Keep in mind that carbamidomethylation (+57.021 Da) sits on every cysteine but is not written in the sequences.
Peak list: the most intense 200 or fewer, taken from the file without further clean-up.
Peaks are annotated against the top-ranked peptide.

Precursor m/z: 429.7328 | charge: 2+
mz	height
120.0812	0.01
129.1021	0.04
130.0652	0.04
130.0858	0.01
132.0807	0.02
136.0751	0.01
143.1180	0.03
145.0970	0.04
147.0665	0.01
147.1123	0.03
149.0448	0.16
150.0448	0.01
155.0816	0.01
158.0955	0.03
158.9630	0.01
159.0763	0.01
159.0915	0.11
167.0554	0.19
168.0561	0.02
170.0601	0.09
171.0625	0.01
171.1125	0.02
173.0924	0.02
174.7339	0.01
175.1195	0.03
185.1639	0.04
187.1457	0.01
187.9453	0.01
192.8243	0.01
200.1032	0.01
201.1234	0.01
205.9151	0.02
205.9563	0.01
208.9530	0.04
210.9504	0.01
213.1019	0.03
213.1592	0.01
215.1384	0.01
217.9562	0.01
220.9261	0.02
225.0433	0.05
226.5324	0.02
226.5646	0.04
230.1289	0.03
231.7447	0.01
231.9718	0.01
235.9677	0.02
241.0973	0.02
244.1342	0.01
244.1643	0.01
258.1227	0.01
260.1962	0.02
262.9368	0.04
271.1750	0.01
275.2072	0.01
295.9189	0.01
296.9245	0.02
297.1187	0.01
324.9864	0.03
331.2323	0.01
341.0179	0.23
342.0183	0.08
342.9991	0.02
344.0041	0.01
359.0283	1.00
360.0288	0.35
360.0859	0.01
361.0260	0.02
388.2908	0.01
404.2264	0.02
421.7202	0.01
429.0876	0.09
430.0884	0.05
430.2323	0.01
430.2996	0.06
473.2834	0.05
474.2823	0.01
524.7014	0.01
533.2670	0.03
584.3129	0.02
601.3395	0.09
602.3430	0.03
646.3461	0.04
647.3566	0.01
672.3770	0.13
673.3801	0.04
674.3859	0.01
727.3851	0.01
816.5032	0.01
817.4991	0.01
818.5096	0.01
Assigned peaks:
y(1): 175.12
y(4): 473.28
y(5): 601.34
y(6): 672.38
b(2): 258.12
y(2)-NH3: 271.18
y(5)-NH3: 584.31
a(2): 230.13
immonium W: 159.09
y(4) isotope: 474.28
y(5) isotope: 602.34
y(6) isotope: 673.38
y(6) 2nd isotope: 674.39
Rank 1: WAQANIR
Confidence in the match: weak, 50%
Could also be: WAQANLR - weak, 50%
The sequence fits with Ile and with Leu.
Precursor neutral mass: 857.451 Da

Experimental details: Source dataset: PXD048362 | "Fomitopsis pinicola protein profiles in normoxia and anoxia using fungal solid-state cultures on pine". The biological source of the sample is Fomitopsis pinicola. Proteins were digested with trypsin. Instrument used: Orbitrap Exploris 480.